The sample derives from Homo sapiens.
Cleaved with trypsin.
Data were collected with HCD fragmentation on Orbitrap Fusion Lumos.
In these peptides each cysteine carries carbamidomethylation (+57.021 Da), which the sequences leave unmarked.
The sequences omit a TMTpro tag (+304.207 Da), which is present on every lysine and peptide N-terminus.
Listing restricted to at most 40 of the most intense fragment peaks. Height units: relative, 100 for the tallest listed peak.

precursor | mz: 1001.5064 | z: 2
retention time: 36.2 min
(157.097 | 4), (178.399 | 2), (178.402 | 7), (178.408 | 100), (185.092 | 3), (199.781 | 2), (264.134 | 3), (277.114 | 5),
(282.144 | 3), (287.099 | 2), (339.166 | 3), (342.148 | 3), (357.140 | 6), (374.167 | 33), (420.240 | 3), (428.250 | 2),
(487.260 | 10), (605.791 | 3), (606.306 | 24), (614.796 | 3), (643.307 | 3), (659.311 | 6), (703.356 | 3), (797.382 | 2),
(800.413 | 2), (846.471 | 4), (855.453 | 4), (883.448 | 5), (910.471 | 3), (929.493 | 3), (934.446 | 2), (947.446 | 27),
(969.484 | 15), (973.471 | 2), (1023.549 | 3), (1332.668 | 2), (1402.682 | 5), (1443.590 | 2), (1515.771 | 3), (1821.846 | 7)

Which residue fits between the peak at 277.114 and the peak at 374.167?
Difference 97.053, in line with proline (P) (residue mass 97.053).

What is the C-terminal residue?
Asparagine, i.e. N.

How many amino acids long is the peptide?
Its length is 17 residues.

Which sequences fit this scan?
DGEPPM[Oxidation]PTTGVILPSGN
How sure: 0.99
Runners-up: none in contention

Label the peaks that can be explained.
[(277.114, "y3"), (342.148, "internal PPM[Oxidation]"), (357.140, "y4-NH3"), (374.167, "y4"), (420.240, "b1"), (606.306, "b3"), (703.356, "b4"), (800.413, "b5"), (883.448, "b6-CH4SO"), (947.446, "b6"), (1402.682, "b11"), (1515.771, "b12")]

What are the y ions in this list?
y3 and y4.